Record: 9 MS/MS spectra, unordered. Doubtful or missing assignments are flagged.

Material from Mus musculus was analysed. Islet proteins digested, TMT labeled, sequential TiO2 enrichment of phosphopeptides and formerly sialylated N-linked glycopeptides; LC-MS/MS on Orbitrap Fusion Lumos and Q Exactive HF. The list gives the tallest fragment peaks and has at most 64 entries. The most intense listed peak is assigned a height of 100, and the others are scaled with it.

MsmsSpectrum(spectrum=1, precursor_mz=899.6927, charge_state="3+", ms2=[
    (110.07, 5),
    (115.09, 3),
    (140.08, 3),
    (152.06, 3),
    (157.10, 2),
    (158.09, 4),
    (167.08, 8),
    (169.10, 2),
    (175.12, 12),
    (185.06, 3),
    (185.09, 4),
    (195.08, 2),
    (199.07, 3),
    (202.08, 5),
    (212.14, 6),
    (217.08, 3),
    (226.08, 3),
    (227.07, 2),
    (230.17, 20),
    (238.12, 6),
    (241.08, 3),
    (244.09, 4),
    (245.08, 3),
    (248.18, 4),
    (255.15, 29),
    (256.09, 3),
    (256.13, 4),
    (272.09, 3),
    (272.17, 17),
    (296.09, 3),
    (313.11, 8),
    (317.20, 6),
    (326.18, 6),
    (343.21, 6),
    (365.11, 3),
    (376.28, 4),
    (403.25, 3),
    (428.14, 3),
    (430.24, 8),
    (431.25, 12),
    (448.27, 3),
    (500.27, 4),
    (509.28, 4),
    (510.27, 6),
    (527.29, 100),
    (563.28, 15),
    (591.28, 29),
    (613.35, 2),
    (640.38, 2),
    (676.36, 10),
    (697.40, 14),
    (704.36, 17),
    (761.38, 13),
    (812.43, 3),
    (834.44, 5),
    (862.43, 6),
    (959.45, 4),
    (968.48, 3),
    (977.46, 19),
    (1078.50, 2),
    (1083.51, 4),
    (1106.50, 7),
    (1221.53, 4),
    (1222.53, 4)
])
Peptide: [TMT6plex]-SNC[Carbamidomethyl]LGTDEDS[Phospho]QDS[Phospho]SDGIPSAPR 55%; else [TMT6plex]-SNC[Carbamidomethyl]LGTDEDS[Phospho]QDSS[Phospho]DGIPSAPR 40%
The doubt is over which residue is modified.
What each peak is, taking the likeliest candidate: 527.29 -> y5 | 255.15 -> y2-NH3 | 591.28 -> b3 | 230.17 -> whole tag | 977.46 -> b7 | 704.36 -> b4 | 272.17 -> y2 | 563.28 -> a3 | 697.40 -> y7 | 761.38 -> b5 | 431.25 -> b2 | 175.12 -> y1 | 676.36 -> a4 | 430.24 -> y4 | 167.08 -> internal-PS-H2O | 1106.50 -> b8 | 862.43 -> b6 | 343.21 -> y3 | 238.12 -> internal-PSA-H2O | 510.27 -> y5-NH3 | 326.18 -> y3-NH3 | 317.20 -> b1 | 834.44 -> a6 | 185.09 -> internal-PS | 509.28 -> y5-H2O | 1222.53 -> b9 M+1 | 244.09 -> internal-QD | 158.09 -> y1-NH3 | 256.13 -> internal-PSA | 1221.53 -> b9 | 1083.51 -> y11-H3PO4 | 959.45 -> b7-H2O | 245.08 -> internal-DE | 217.08 -> internal-TD | 812.43 -> y8 | 199.07 -> internal-TD-H2O | 403.25 -> a2 | 968.48 -> y10-H3PO4 | 169.10 -> internal-AP | 640.38 -> y6 | 227.07 -> internal-DE-H2O | 157.10 -> internal-PS-CO | 1078.50 -> a8

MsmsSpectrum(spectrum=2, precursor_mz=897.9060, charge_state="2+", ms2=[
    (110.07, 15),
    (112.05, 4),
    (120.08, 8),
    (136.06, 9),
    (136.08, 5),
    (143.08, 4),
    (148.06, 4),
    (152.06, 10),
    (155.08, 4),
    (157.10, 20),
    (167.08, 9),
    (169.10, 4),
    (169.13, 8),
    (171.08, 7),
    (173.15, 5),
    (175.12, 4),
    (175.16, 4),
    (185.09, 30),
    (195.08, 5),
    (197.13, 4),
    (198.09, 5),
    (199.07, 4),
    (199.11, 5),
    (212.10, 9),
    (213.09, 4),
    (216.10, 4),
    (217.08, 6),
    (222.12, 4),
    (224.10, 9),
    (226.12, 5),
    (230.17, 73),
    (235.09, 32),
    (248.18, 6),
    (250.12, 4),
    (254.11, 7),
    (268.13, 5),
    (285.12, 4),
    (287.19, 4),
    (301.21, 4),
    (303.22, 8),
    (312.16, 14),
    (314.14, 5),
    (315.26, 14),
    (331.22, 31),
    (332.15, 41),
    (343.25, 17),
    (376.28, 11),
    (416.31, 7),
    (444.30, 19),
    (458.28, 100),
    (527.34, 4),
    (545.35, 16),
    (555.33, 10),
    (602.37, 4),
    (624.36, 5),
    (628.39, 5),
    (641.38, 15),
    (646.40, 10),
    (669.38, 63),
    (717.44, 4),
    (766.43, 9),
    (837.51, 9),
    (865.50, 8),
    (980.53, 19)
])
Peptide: [TMT6plex]-IDPNPVDSQST[Phospho]PSE 50%; else [TMT6plex]-IDPNPVDSQS[Phospho]TPSE 30%; else [TMT6plex]-IDPNPVDS[Phospho]QSTPSE 20%
The doubt is over which residue is modified.
What each peak is, taking the likeliest candidate: 458.28 -> b2 | 230.17 -> whole tag | 669.38 -> b4 | 332.15 -> y3 | 235.09 -> y2 | 185.09 -> internal-PS | 157.10 -> internal-PS-CO | 980.53 -> b7 | 343.25 -> b1 | 641.38 -> a4 | 312.16 -> internal-PVD | 315.26 -> a1 | 555.33 -> b3 | 766.43 -> b5 | 837.51 -> a6 | 212.10 -> internal-PN | 167.08 -> internal-PS-H2O | 169.13 -> internal-PV-CO | 865.50 -> b6 | 217.08 -> y2-H2O | 314.14 -> y3-H2O | 198.09 -> internal-SQ-H2O | 197.13 -> internal-PV | 216.10 -> internal-SQ | 213.09 -> internal-DP | 148.06 -> y1 | 527.34 -> a3

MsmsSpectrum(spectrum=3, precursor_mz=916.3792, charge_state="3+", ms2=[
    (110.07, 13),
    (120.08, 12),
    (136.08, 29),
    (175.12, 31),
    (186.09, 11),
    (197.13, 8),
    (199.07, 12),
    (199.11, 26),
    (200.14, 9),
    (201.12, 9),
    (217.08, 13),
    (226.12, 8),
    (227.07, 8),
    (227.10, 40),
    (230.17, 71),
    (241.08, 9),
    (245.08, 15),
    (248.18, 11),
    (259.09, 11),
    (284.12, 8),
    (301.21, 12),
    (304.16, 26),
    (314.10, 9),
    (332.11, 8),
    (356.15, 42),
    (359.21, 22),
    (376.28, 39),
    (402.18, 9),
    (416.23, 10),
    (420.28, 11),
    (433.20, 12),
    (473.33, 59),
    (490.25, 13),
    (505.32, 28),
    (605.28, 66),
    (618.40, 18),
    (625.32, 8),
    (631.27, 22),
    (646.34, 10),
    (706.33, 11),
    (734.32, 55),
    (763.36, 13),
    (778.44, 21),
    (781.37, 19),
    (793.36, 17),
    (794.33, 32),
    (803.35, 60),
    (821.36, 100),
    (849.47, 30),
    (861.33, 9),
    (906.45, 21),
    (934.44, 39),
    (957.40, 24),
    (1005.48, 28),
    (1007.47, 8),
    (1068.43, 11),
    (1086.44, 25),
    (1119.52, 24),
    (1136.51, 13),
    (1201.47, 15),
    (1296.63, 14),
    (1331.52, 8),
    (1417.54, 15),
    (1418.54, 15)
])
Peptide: [TMT6plex]-EMDESLANLSEDEYYS[Phospho]EEER 99%
What each peak is: 821.36 -> b5 | 230.17 -> whole tag | 605.28 -> b3 | 803.35 -> b5-H2O | 734.32 -> b4 | 934.44 -> b6 | 794.33 -> y6-H3PO4 | 175.12 -> y1 | 136.08 -> Imm-Y | 1005.48 -> b7 | 304.16 -> y2 | 1086.44 -> y8-H3PO4 | 1119.52 -> b8 | 957.40 -> y7-H3PO4 | 359.21 -> b1 | 631.27 -> y5-H3PO4 | 906.45 -> a6 | 793.36 -> a5 | 1201.47 -> y9-H3PO4 | 1418.54 -> y11-H3PO4 M+1 | 1417.54 -> y11-H3PO4 | 245.08 -> internal-DE | 217.08 -> internal-ES | 490.25 -> b2 | 433.20 -> y3 | 199.07 -> internal-ES-H2O | 186.09 -> internal-AN | 259.09 -> internal-EE | 706.33 -> a4 | 241.08 -> internal-EE-H2O | 201.12 -> internal-SL | 314.10 -> internal-DES-H2O | 227.07 -> internal-DE-H2O | 332.11 -> internal-DES

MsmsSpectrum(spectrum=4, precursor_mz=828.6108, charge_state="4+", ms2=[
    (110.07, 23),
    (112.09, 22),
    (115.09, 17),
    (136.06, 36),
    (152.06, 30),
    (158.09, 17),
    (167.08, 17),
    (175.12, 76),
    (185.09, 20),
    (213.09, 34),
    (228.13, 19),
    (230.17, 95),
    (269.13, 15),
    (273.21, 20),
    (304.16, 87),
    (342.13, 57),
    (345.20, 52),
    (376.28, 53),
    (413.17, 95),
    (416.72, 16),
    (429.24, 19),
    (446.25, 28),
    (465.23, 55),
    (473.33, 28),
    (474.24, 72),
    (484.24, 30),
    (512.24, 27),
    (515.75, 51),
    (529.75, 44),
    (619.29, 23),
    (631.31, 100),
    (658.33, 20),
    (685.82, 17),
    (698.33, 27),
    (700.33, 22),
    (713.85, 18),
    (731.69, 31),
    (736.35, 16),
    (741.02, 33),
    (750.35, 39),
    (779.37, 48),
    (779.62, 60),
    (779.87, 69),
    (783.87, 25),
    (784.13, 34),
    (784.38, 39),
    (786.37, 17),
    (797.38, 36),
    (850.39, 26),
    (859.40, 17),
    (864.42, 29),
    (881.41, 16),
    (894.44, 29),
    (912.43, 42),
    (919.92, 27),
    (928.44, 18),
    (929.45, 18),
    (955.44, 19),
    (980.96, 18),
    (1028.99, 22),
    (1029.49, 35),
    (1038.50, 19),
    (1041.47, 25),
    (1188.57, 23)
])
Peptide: none found

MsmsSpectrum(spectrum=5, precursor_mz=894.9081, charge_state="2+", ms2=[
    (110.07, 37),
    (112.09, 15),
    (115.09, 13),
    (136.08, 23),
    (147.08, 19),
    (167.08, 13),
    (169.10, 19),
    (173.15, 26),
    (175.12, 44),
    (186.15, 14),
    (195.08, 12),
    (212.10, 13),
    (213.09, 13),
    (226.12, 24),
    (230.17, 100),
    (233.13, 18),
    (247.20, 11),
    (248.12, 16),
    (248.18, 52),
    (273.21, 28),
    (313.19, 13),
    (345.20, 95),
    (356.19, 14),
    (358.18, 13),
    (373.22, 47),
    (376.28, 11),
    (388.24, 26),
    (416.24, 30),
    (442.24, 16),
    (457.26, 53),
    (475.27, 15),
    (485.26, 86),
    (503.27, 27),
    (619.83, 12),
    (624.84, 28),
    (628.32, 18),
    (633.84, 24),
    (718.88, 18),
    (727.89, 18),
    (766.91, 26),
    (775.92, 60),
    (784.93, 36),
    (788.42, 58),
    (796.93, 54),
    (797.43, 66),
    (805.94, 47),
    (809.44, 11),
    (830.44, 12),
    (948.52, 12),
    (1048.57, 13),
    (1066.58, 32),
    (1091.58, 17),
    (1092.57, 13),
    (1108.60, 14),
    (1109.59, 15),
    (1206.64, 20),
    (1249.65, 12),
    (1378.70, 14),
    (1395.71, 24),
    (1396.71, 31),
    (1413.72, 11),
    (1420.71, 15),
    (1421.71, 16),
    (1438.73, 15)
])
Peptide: [TMT6plex]-DAS[Phospho]PINRWS[Phospho]PTR 99%
What each peak is: 230.17 -> whole tag | 345.20 -> b1 | 485.26 -> b3-H3PO4 | 373.22 -> y3 | 175.12 -> y1 | 416.24 -> b2 | 388.24 -> a2 | 628.32 -> y5-H3PO4 | 442.24 -> y4-H3PO4 | 112.09 -> Imm-R-NH3 | 1109.59 -> y9-H3PO4 M+1 | 1108.60 -> y9-H3PO4 | 356.19 -> y3-NH3 | 809.44 -> b6-H3PO4

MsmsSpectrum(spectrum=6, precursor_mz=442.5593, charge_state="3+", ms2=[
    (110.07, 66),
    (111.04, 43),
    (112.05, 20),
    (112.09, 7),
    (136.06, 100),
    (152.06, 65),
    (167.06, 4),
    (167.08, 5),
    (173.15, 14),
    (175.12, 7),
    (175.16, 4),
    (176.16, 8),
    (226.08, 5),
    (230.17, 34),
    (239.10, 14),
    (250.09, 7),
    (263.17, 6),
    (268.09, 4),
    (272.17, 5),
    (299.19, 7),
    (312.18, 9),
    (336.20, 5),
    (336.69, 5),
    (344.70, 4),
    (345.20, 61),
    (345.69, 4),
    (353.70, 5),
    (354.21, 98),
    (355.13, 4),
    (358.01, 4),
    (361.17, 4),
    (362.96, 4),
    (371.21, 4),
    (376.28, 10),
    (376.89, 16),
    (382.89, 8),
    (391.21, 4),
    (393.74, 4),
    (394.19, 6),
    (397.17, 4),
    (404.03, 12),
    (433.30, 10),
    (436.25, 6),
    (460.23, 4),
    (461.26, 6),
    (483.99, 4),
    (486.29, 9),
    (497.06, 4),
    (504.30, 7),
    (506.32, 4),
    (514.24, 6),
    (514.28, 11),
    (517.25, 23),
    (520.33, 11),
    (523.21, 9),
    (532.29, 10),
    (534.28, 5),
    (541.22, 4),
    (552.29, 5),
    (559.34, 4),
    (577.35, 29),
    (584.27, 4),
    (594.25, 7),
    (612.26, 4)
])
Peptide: [TMT6plex]-S[Phospho]GSAHGSGK[TMT6plex] 98%
What each peak is: 110.07 -> Imm-H | 230.17 -> whole tag | 577.35 -> y4 | 520.33 -> y3 | 514.28 -> b4-H3PO4 | 376.28 -> y1 | 433.30 -> y2 | 523.21 -> b3-H2O | 594.25 -> b4-H2O | 397.17 -> b1 | 559.34 -> y4-H2O | 584.27 -> a4 | 541.22 -> b3 | 612.26 -> b4

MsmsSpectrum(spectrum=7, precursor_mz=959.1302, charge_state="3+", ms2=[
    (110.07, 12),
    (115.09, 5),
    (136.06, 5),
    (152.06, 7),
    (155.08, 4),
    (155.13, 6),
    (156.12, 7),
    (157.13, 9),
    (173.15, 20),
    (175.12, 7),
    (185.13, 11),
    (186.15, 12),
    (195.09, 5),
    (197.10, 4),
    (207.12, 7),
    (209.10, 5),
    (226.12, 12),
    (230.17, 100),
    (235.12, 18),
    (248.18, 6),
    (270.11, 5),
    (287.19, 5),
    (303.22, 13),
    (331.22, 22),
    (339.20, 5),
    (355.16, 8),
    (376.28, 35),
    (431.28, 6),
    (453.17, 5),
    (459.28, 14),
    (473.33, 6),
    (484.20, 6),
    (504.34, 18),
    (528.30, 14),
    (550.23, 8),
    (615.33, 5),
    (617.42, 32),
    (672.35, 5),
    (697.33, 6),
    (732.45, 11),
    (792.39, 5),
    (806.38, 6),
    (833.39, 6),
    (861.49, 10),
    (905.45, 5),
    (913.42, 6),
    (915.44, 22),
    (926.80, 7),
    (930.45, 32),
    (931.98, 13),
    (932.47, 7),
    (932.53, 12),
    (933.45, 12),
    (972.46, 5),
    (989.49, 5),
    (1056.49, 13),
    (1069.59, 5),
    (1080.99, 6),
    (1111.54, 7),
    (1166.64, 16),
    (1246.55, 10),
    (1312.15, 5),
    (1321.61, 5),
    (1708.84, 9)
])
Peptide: [TMT6plex]-TQS[Phospho]SGQDGRPQEEPHAEDLQK[TMT6plex] 70%; else [TMT6plex]-TQSS[Phospho]GQDGRPQEEPHAEDLQK[TMT6plex] 25%
The doubt is over which residue is modified.
What each peak is, taking the likeliest candidate: 230.17 -> whole tag | 376.28 -> y1 | 617.42 -> y3 | 915.44 -> b7-H3PO4 | 331.22 -> b1 | 504.34 -> y2 | 235.12 -> internal-PH | 1166.64 -> y8 | 528.30 -> b3-H3PO4 | 459.28 -> b2 | 303.22 -> a1 | 931.98 -> y14^2 | 226.12 -> internal-PQ | 110.07 -> Imm-H | 932.53 -> y6 | 732.45 -> y4 | 861.49 -> y5 | 550.23 -> internal-PHAED | 355.16 -> internal-PQE | 207.12 -> internal-PH-CO | 484.20 -> internal-PQEE | 431.28 -> a2 | 806.38 -> b13-H3PO4^2 | 1080.99 -> b18-H3PO4^2 | 615.33 -> b4-H3PO4 | 1069.59 -> y7 | 672.35 -> b5-H3PO4 | 209.10 -> internal-HA | 453.17 -> internal-HAED

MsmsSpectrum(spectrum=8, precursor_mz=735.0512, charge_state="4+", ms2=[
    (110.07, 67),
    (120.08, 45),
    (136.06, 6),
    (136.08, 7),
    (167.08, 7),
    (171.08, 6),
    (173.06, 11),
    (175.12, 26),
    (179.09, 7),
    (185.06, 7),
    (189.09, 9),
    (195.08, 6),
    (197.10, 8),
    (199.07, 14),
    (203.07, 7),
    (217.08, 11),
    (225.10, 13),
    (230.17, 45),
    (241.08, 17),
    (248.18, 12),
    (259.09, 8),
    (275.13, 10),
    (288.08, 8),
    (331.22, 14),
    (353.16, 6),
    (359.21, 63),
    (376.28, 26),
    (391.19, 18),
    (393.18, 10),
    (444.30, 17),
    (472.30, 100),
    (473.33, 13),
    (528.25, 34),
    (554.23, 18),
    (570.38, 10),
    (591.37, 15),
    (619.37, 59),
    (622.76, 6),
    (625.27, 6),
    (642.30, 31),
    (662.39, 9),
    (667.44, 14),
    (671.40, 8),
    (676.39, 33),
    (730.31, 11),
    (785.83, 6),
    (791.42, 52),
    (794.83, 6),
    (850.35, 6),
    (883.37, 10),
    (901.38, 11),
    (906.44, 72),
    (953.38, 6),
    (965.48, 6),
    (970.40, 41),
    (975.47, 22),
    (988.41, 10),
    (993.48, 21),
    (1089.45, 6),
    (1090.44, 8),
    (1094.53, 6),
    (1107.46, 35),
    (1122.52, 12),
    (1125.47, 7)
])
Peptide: [TMT6plex]-ELFGDDSEEEGASHHS[Phospho]GSDNHSER 75%; else [TMT6plex]-ELFGDDSEEEGASHHSGS[Phospho]DNHSER 25%
The doubt is over which residue is modified.
What each peak is, taking the likeliest candidate: 472.30 -> b2 | 906.44 -> b6 | 110.07 -> Imm-H | 359.21 -> b1 | 619.37 -> b3 | 791.42 -> b5 | 120.08 -> Imm-F | 230.17 -> whole tag | 970.40 -> y9-H3PO4 | 1107.46 -> y10-H3PO4 | 528.25 -> y4 | 676.39 -> b4 | 642.30 -> y5 | 175.12 -> y1 | 975.47 -> b7-H2O | 993.48 -> b7 | 391.19 -> y3 | 554.23 -> y10-H3PO4^2 | 444.30 -> a2 | 241.08 -> internal-EE-H2O | 591.37 -> a3 | 331.22 -> a1 | 199.07 -> internal-SE-H2O | 225.10 -> internal-SH | 1122.52 -> b8 | 217.08 -> internal-SE | 901.38 -> y8 | 173.06 -> internal-GD | 730.31 -> y14-H3PO4^2 | 883.37 -> y8-H2O | 275.13 -> internal-HH | 189.09 -> internal-SE-CO | 259.09 -> internal-EE | 197.10 -> internal-SH-CO | 288.08 -> internal-GDD | 203.07 -> internal-DS | 185.06 -> internal-DS-H2O | 625.27 -> y5-NH3 | 622.76 -> y11-H3PO4^2 | 965.48 -> a7 | 1094.53 -> a8 | 794.83 -> y15-H3PO4^2 | 353.16 -> internal-GASH

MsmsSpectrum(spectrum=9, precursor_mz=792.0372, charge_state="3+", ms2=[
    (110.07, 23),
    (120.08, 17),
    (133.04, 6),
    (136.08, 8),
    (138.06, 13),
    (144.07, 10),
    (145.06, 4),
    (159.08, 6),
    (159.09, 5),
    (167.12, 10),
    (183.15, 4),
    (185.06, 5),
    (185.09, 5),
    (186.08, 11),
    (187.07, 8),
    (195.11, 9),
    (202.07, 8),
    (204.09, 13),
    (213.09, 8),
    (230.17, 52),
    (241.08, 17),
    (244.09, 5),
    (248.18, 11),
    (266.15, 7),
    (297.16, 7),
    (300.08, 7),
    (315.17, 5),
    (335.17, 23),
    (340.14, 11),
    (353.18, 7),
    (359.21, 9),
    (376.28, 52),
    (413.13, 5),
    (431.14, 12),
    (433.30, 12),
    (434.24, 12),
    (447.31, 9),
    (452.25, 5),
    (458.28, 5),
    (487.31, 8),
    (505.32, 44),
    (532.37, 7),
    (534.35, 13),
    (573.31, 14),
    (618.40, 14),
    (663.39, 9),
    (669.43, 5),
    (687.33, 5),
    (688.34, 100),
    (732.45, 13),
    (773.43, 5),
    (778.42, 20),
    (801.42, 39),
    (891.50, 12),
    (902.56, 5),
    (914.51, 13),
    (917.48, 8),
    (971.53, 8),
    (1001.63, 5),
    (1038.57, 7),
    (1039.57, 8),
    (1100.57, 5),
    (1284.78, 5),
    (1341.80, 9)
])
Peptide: [TMT6plex]-EVDDILGEGSDDS[Phospho]DIEK[TMT6plex] 75%; else [TMT6plex]-EVDDILGEGS[Phospho]DDSDIEK[TMT6plex] 20%
The doubt is over which residue is modified.
What each peak is, taking the likeliest candidate: 688.34 -> b4 | 230.17 -> whole tag | 376.28 -> y1 | 505.32 -> y2 | 801.42 -> b5 | 618.40 -> y3 | 573.31 -> b3 | 914.51 -> b6 | 359.21 -> b1 | 971.53 -> b7 | 487.31 -> y2-H2O | 917.48 -> y6-H3PO4 | 458.28 -> b2 | 244.09 -> internal-GEG | 773.43 -> a5 | 1100.57 -> b8